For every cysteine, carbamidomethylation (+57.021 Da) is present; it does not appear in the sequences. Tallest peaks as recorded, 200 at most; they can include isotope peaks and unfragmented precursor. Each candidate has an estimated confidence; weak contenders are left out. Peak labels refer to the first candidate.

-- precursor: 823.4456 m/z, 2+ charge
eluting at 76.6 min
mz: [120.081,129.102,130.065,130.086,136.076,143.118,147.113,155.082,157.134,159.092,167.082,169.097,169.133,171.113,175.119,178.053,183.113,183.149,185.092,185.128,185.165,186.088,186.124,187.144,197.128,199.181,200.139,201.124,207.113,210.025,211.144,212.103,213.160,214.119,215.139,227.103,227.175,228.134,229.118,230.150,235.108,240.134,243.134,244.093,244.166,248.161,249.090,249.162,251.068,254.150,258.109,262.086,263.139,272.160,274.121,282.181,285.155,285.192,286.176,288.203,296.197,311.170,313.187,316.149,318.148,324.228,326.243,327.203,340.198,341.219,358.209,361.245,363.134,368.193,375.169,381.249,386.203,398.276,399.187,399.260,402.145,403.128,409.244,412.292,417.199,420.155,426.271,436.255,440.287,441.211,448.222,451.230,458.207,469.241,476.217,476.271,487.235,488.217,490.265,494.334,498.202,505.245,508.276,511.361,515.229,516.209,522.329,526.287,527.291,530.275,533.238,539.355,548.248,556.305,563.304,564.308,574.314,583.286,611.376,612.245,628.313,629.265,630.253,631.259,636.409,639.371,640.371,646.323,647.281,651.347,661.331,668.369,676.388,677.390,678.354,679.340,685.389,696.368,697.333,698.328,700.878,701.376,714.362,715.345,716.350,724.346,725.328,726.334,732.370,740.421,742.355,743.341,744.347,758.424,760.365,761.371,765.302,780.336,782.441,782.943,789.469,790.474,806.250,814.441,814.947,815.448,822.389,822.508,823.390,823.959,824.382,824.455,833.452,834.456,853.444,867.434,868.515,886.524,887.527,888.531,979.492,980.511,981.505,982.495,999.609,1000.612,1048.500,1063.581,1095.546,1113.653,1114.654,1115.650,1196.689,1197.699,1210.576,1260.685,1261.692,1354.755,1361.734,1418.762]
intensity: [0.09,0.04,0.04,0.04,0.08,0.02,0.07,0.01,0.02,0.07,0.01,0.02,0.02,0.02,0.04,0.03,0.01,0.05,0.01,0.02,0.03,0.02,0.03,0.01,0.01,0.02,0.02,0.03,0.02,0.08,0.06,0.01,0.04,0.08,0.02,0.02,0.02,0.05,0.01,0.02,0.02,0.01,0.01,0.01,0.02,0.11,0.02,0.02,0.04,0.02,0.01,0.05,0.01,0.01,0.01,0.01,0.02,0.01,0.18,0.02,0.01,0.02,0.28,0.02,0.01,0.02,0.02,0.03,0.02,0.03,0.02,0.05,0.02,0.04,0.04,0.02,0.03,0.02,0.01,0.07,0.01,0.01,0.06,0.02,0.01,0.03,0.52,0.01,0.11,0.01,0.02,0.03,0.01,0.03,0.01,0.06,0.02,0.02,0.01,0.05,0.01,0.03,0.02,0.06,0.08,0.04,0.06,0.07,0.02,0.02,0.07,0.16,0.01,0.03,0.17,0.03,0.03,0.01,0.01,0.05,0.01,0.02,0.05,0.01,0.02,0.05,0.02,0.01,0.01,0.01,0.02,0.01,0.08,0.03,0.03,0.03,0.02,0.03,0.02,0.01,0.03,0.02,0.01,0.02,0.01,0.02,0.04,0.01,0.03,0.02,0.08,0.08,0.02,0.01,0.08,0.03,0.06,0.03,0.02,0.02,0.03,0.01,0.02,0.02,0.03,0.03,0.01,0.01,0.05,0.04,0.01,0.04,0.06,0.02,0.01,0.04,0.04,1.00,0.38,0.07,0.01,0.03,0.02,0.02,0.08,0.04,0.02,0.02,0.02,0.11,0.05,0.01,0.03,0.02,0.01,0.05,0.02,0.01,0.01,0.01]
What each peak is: y1 +K 147.113, y2 +T 248.161, y3 +I 361.245, y4 +D 476.271, y5 +S 563.304, y6 +L 676.388, y7 +L 789.469, y8 +P 886.524, y9 +I 999.609, y10 +N 1113.653, y11 +M(ox) 1260.685, y12 +T 1361.734, y13 +G 1418.762, b3 +GGL 228.134, b4 +G 285.155, b5 +T 386.203, b6 +M(ox) 533.238, b7 +N 647.281, b8 +I 760.365, y1-H2O 129.102, y1-NH3 130.086, y2-H2O 230.150, y8-H2O 868.515, y11-CH4SO 1196.689, y13-CH4SO 1354.755, y13-H2O++ 700.878, b5-H2O 368.193, b6-CH4SO 469.241, b6-H2O 515.229, b7-CH4SO 583.286, b7-H2O 629.265, b7-NH3 630.253, b8-CH4SO 696.368, b8-H2O 742.355, b8-NH3 743.341, a3 200.139, a5 358.209, a6 505.245, a8 732.370, prec-H2O++ 814.441, GL-CO internal 143.118, GL internal 171.113, LS-H2O internal 183.113, IP-CO internal 183.149, IT-CO internal 187.144, IT-H2O internal 197.128, LL-CO internal 199.181, LS internal 201.124, IP internal 211.144, IT internal 215.139, LL internal 227.175, DI internal 229.118, TM(ox) internal 249.090, LGT-H2O internal 254.150, M(ox)N internal 262.086, LGT internal 272.160, LSD internal 316.149, IPL internal 324.228, TM(ox)N internal 363.134, M(ox)NI internal 375.169, SDIT internal 417.199, GTM(ox)N internal 420.155, TM(ox)NI internal 476.217, PLLSD internal 526.287, PLLSDI internal 639.371, y2 isotope 249.162, PLLSD internal isotope 527.291, y5 isotope 564.308, b7-NH3 isotope 631.259, PLLSDI internal isotope 640.371, y6 isotope 677.390, y13-H2O++ isotope 701.376, b8-NH3 isotope 744.347, b8 isotope 761.371, y7 isotope 790.474, prec-H2O++ isotope 814.947, prec-H2O++ 2nd isotope 815.448, y8 isotope 887.527, y8 2nd isotope 888.531, y9 isotope 1000.612, y10 isotope 1114.654, y10 2nd isotope 1115.650, y11-CH4SO isotope 1197.699, y11 isotope 1261.692
Candidate peptides:
* GGLGTM(ox)NIPLLSDITK (99%)
Modifications: oxidation on M6
Molecular formula: C71H124N18O24S
Intensity explained: 51%
Bonds covered: 13 of 15
Protein match: Phosphoinositide phospholipase C (PLOB_00037742, A0ABN8P9Y7)
Location: 916-931
Organism: Porites lobata

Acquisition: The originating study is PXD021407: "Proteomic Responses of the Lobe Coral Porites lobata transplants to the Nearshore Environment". Biological source: Porites lobata. The sample: material: coral fragment; extract: host S9 post-mitochondrial protein fraction, tryptic digest. The sample was digested using trypsin. Instrument = Q Exactive; fragmentation = HCD.